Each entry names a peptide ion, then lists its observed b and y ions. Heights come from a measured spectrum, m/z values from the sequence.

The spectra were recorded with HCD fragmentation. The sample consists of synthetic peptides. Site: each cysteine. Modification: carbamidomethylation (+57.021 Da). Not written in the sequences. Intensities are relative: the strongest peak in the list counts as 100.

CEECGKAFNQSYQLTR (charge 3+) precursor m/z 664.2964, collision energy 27
175.119 / 8 (y1); 276.167 / 9 (y2); 290.081 / 44 (b2); 340.690 / 4 (y5^2); 384.206 / 1 (y6^2); 389.251 / 16 (y3); 418.157 / 4 (b7^2); 419.123 / 22 (b3)
448.235 / 3 (y7^2); 491.691 / 5 (b8^2); 505.257 / 5 (y8^2); 517.309 / 29 (y4); 548.713 / 7 (b9^2); 578.791 / 1 (y9^2); 579.154 / 6 (b4); 612.742 / 12 (b10^2)
636.175 / 2 (b5); 656.258 / 6 (b11^2); 678.357 / 5 (y11^2); 680.373 / 45 (y5); 706.868 / 32 (y12^2); 737.790 / 1 (b12^2); 764.270 / 3 (b6); 767.405 / 64 (y6)
786.883 / 57 (y13^2); 801.819 / 1 (b13^2); 835.307 / 8 (b7); 851.404 / 100 (y14^2); 895.463 / 23 (y7); 915.926 / 19 (y15^2); 982.376 / 10 (b8); 1009.506 / 18 (y8)
1096.419 / 6 (b9); 1156.575 / 10 (y9); 1227.612 / 11 (y10)

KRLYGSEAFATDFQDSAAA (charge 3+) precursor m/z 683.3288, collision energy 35
161.092 / 56 (y2); 232.129 / 3 (y3); 453.246 / 9 (b8^2); 526.780 / 20 (b9^2); 561.351 / 4 (b4); 562.298 / 28 (b10^2); 612.822 / 13 (b11^2); 670.336 / 100 (b12^2)
743.870 / 22 (b13^2); 807.899 / 13 (b14^2); 834.447 / 8 (b7); 865.413 / 12 (b15^2); 905.484 / 18 (b8); 908.929 / 4 (b16^2); 944.447 / 8 (b17^2); 1052.552 / 7 (b9)
1123.589 / 9 (b10); 1339.664 / 6 (b12)

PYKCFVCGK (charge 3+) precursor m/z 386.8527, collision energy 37
147.113 / 25 (y1); 195.113 / 2 (b3^2); 204.134 / 49 (y2); 261.123 / 14 (b2); 364.165 / 100 (y3); 389.218 / 6 (b3); 449.717 / 4 (y7^2); 463.233 / 26 (y4)
549.249 / 7 (b4); 610.302 / 12 (y5); 770.332 / 17 (y6); 898.427 / 3 (y7)

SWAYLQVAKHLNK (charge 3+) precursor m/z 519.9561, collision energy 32
147.113 / 22 (y1); 261.156 / 20 (y2); 274.119 / 50 (b2); 345.156 / 7 (b3); 374.240 / 5 (y3); 469.283 / 8 (y8^2); 511.299 / 19 (y4); 525.825 / 38 (y9^2)
607.356 / 23 (y10^2); 639.394 / 11 (y5); 642.875 / 100 (y11^2); 710.431 / 24 (y6); 809.499 / 24 (y7); 937.558 / 14 (y8); 1050.642 / 10 (y9)

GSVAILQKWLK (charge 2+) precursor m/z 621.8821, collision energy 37
145.061 / 13 (b2); 147.113 / 39 (y1); 244.129 / 100 (b3); 260.197 / 25 (y2); 315.166 / 92 (b4); 351.719 / 1 (y5^2); 408.261 / 11 (y6^2); 428.250 / 27 (b5)
446.276 / 56 (y3); 464.803 / 10 (y7^2); 500.321 / 14 (y8^2); 541.334 / 6 (b6); 549.855 / 4 (y9^2); 574.371 / 41 (y4); 593.371 / 3 (y10^2); 702.430 / 33 (y5)
797.488 / 4 (b8); 815.514 / 78 (y6); 928.598 / 35 (y7); 983.567 / 8 (b9); 999.635 / 37 (y8); 1096.651 / 1 (b10); 1098.703 / 2 (y9)

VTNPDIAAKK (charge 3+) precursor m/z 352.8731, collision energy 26
147.113 / 15 (y1); 201.123 / 18 (b2); 209.145 / 4 (y4^2); 265.687 / 4 (y5^2); 275.208 / 8 (y2); 315.166 / 7 (b3); 346.245 / 13 (y3); 371.727 / 77 (y7^2)
412.219 / 5 (b4); 417.282 / 36 (y4); 428.748 / 21 (y8^2); 479.272 / 15 (y9^2); 527.246 / 10 (b5); 530.366 / 22 (y5); 640.330 / 1 (b6); 645.393 / 18 (y6)
742.446 / 100 (y7)

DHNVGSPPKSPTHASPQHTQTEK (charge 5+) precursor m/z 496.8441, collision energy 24
147.113 / 18 (y1); 253.093 / 81 (b2); 262.117 / 7 (b5^2); 305.633 / 11 (b6^2); 354.159 / 6 (b7^2); 367.136 / 13 (b3); 372.188 / 13 (y6^2); 421.874 / 20 (y11^3)
452.221 / 33 (b13^3); 466.204 / 14 (b4); 475.901 / 12 (b14^3); 484.743 / 41 (y8^2); 504.911 / 20 (b15^3); 505.262 / 23 (y4); 516.918 / 7 (y14^3); 523.226 / 31 (b5)
528.259 / 30 (y9^2); 559.617 / 8 (y15^3); 563.778 / 44 (y10^2); 579.948 / 23 (b17^3); 591.967 / 100 (y16^3); 606.309 / 31 (y5); 609.299 / 17 (b12^2); 610.258 / 58 (b6)
624.318 / 72 (y17^3); 632.307 / 13 (y11^2); 653.329 / 12 (y18^3); 672.336 / 36 (y19^3); 731.358 / 8 (y13^2); 774.874 / 23 (y14^2); 968.480 / 7 (y8)

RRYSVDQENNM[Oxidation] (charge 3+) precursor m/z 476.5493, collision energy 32
157.108 / 1 (b2^2); 166.053 / 20 (y1); 238.640 / 1 (b3^2); 280.096 / 4 (y2); 282.156 / 3 (b4^2); 313.210 / 1 (b2); 331.690 / 5 (b5^2); 389.204 / 100 (b6^2)
453.233 / 29 (b7^2); 517.754 / 34 (b8^2); 574.776 / 44 (b9^2); 631.797 / 20 (b10^2); 662.373 / 1 (b5); 777.400 / 8 (b6)

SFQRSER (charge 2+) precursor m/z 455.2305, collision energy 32
175.119 / 100 (y1); 235.108 / 26 (b2); 338.180 / 17 (y5^2); 391.194 / 25 (y3); 411.714 / 7 (y6^2); 519.267 / 15 (b4); 606.299 / 5 (b5); 735.342 / 40 (b6)

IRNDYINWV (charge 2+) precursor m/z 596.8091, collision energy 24
118.086 / 5 (y1); 304.166 / 23 (y2); 418.208 / 8 (y3); 445.230 / 7 (b7^2); 499.262 / 4 (b4); 538.270 / 26 (b8^2); 662.326 / 17 (b5); 775.410 / 36 (b6)
889.453 / 100 (b7); 1075.532 / 11 (b8)